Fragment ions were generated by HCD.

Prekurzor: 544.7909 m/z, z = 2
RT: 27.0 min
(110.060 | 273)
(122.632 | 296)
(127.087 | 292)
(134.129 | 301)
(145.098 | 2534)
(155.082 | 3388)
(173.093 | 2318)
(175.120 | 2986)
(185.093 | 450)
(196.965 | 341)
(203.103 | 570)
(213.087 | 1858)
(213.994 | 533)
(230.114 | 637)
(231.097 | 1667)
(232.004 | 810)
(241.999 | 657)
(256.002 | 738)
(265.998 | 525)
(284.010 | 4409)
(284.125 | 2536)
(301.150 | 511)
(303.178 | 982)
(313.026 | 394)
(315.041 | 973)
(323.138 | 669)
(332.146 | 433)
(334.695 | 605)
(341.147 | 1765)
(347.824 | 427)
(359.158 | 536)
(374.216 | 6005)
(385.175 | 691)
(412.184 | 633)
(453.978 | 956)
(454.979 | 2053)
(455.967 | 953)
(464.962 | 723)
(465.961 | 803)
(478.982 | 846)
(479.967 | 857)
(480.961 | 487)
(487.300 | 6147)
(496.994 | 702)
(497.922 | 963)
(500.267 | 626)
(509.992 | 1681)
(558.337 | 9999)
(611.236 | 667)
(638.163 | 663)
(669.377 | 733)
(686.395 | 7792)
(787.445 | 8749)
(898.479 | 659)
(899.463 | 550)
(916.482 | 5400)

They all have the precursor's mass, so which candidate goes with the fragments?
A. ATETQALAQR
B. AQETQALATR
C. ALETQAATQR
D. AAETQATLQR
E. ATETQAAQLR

(A)

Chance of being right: 99%
Interpreted peaks:
- 558.34: y5+
- 787.45: y7+
- 686.40: y6+
- 487.30: y4+
- 374.22: y3+
- 916.48: y8+
- 155.08: b2-H2O+
- 175.12: y1+
- 284.13: b3-H2O+
- 145.10: a2+
- 173.09: b2+
- 213.09: int. TE-H2O
- 341.15: int. ETQ-H2O
- 231.10: int. TE
- 303.18: y2+
- 385.18: b4-H2O+
- 898.48: y8-H2O+
- 230.11: int. TQ
- 500.27: y9-H2O++
- 203.10: int. TE-CO
- 899.46: y8-NH3+
- 359.16: int. ETQ
- 301.15: int. TQA
- 332.15: int. TET